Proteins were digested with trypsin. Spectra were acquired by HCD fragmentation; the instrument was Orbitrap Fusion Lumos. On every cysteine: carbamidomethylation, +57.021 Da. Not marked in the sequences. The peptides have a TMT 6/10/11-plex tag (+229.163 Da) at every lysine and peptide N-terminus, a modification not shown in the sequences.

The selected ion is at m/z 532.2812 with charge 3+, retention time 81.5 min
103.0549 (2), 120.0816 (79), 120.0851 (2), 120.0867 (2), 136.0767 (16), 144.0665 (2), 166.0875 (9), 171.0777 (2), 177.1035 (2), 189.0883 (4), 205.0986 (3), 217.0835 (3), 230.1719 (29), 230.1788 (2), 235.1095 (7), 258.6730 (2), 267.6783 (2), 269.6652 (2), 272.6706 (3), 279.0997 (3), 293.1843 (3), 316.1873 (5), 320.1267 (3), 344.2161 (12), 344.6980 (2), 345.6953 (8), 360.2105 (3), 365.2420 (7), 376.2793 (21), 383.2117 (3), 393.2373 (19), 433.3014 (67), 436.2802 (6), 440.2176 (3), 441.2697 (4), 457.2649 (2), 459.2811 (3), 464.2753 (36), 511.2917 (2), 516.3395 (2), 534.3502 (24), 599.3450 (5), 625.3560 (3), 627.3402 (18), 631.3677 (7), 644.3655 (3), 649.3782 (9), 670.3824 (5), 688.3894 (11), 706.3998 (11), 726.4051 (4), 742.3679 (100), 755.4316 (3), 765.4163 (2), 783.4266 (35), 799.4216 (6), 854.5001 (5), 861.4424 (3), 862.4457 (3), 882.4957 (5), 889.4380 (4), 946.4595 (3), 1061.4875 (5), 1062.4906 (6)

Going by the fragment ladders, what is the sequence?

Since the precursor at m/z 532.2812 has charge 3+, its neutral mass is 1593.822 Da.

y-ion series, C-terminus onward, starting at 19.018 (water plus a proton):
y1 376.2793: +357.2615 = K(+229.16)
y2 433.3014: +57.0221 = G
y3 534.3502: +101.0488 = T
y4 649.3782: +115.0280 = D
y5 706.3998: +57.0216 = G
Subtract the last y ion from the whole peptide (MH+): 888.43 = an unassigned stretch

We read the b series from the N-terminus, starting from a proton (1.007):
b1 393.2373: +392.2300 = Y with the terminal +229.16
b2 464.2753: +71.0380 = A
b3 627.3402: +163.0649 = Y
b4 742.3679: +115.0277 = D
b5 889.4380: +147.0701 = F
b6 946.4595: +57.0215 = G
b7 1061.4875: +115.0280 = D
Last b -> MH+ - H2O (whole peptide): 515.33 = an unassigned stretch

Matched peptide: YAYDFGDTGK. Calculated mass: 1593.808 Da.

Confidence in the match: very high, 99%
Marked peaks: y1+ 376.2793, y2+ 433.3014, y3+ 534.3502, y3++ 267.6783, y4+ 649.3782, y5+ 706.3998, b1+ 393.2373, b2+ 464.2753, b3+ 627.3402, b4+ 742.3679, b5+ 889.4380, b6+ 946.4595, b7+ 1061.4875, y3-H2O+ 516.3395, y3-H2O++ 258.6730, y4-H2O+ 631.3677, y4-H2O++ 316.1873, y5-H2O+ 688.3894, y5-H2O++ 344.6980, a1+ 365.2420, a2+ 436.2802, a3+ 599.3450, a5+ 861.4424, internal FG-CO 177.1035, internal DT-CO 189.0883, internal FG 205.0986, internal DT 217.0835, internal AY 235.1095, internal YD 279.0997, internal DFG 320.1267, imm F 120.0816, imm Y 136.0767, intact tag 230.1719, a5+ isotope 862.4457, b7+ isotope 1062.4906